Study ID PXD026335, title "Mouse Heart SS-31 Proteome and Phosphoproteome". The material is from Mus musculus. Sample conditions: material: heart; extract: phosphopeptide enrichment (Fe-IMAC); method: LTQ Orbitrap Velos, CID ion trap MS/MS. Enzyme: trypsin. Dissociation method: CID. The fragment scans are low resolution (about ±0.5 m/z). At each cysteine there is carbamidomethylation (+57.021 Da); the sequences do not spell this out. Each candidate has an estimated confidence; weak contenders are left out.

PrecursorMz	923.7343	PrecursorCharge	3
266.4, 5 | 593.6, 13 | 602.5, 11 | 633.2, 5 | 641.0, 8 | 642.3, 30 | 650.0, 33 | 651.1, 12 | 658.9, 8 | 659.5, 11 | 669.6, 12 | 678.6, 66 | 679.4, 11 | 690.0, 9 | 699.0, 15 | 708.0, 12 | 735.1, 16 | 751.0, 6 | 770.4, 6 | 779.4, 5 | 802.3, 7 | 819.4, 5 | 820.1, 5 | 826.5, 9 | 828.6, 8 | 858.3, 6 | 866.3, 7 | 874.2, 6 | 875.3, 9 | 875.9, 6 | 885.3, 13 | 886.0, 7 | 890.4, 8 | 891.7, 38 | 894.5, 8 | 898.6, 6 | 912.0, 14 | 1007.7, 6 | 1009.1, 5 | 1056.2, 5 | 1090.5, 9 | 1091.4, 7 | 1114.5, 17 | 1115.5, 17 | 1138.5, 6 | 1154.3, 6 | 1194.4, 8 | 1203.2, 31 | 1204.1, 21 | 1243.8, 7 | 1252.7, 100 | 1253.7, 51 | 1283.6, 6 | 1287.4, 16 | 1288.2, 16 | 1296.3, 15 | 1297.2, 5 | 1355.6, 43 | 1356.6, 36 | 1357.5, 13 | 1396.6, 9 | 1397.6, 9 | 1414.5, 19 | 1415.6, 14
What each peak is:
1114.5 y10
1355.6 y13
678.6 y13 2+
735.1 y14 2+
1009.1 y20 2+
1414.5 b13
708.0 b13 2+
1138.5 b22 2+
1203.2 b23 2+
1252.7 b24 2+
1296.3 b25 2+
669.6 y13-H2O 2+
1283.6 b12-H2O
602.5 b12-H3PO4 2+
1396.6 b13-H2O
1397.6 b13-NH3
658.9 b13-H3PO4 2+
699.0 b13-H2O 2+
751.0 b15-H3PO4 2+
779.4 b16-H3PO4 2+
819.4 b16-H2O 2+
1154.3 b23-H3PO4 2+
1287.4 b25-H2O 2+
1194.4 b23-H2O 2+ or b23-NH3 2+
1356.6 y13 13C
1415.6 b13 13C
Peptide candidates:
1. SRTLS(ph)QSSESGTLPSGPPGHTMEVSC	25%
2. S(ph)RTLSQSSESGTLPSGPPGHTMEVSC	20%
3. SRTLSQS(ph)SESGTLPSGPPGHTMEVSC	15%
4. SRTLSQSS(ph)ESGTLPSGPPGHTMEVSC	15%